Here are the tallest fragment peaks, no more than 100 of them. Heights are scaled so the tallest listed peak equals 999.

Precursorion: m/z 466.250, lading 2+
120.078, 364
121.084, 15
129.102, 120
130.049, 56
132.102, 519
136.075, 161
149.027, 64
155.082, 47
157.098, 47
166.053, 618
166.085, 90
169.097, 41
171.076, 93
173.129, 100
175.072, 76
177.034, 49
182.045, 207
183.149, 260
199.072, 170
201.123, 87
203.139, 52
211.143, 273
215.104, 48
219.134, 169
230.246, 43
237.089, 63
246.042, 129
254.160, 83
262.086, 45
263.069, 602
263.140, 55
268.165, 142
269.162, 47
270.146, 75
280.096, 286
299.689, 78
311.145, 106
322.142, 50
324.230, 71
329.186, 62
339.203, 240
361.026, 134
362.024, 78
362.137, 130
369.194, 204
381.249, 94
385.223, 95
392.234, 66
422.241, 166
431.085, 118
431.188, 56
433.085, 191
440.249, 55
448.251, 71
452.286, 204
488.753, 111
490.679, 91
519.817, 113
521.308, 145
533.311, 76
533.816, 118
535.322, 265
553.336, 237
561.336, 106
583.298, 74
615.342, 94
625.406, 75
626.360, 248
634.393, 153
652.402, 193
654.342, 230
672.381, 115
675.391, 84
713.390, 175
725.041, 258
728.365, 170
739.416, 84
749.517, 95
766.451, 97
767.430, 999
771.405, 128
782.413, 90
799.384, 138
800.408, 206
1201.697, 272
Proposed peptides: {"PIQTLVNM[Oxidation]": "about even", "LPIGATVNM[Oxidation]": "about even"}
The fragments do not clearly separate these candidates.
Fragment matches (top candidate): 166.053 is y1, 183.149 is a2, 211.143 is b2, 262.086 is y2-H2O, 263.069 is y2-NH3, 280.096 is y2, 339.203 is b3, 362.137 is y3-NH3, 422.241 is b4-H2O, 440.249 is b4, 535.322 is b5-H2O, 553.336 is b5, 634.393 is b6-H2O, 652.402 is b6, 766.451 is b7

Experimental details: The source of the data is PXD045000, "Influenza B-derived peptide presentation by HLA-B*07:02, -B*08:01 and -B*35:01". Origin (species): Homo sapiens. Recorded for this sample: strain: C1R.B*07:02; material: B-lymphoblastoid cells; genotype: transfected with HLA-B*07:02; treatment: uninfected; extract: HLA class I peptides immunopurified with W6/32 antibody; fraction: pool 7. The peptides were measured without protease digestion. The instrument used was Q Exactive.